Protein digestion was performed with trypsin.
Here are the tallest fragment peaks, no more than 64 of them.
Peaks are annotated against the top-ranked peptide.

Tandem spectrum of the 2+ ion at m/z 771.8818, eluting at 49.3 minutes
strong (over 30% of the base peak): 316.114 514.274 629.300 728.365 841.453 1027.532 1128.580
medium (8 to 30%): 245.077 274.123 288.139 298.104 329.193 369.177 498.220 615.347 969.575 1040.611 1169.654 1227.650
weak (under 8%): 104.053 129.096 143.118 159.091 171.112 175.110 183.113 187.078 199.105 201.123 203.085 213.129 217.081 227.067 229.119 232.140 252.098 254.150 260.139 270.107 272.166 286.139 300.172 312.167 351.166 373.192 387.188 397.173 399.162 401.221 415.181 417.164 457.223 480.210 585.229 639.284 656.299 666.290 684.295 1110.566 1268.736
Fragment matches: [(143.118, "AV-CO internal"), (159.091, "imm W"), (171.112, "AV internal"), (183.113, "VT-H2O internal"), (201.123, "VT internal"), (217.081, "a2"), (227.067, "b2-H2O"), (232.140, "y2"), (245.077, "b2"), (286.139, "DAV internal"), (298.104, "b3-H2O"), (300.172, "WL internal"), (312.167, "y3-NH3"), (316.114, "b3"), (329.193, "y3"), (387.188, "a4"), (397.173, "b4-H2O"), (401.221, "TWL internal"), (415.181, "b4"), (498.220, "b5-H2O"), (514.274, "y5"), (629.300, "y6"), (684.295, "b6-H2O"), (728.365, "y7"), (841.453, "y8"), (1027.532, "y9"), (1110.566, "y10-H2O"), (1128.580, "y10"), (1227.650, "y11")]
Call: EDAVTWLVDGQPGR
Confidence: 0.99
Competing matches: none
Mods: none; Precursor error: +1.1 ppm; Precursor neutral mass: 1541.749 Da
Further peaks fit a co-eluting peptide: MAAVEAQLLPETLR [z=2] - b2 203.085, b3 274.123, b4 373.192, y5 615.347, y8 969.575, y9 1040.611, y10 1169.654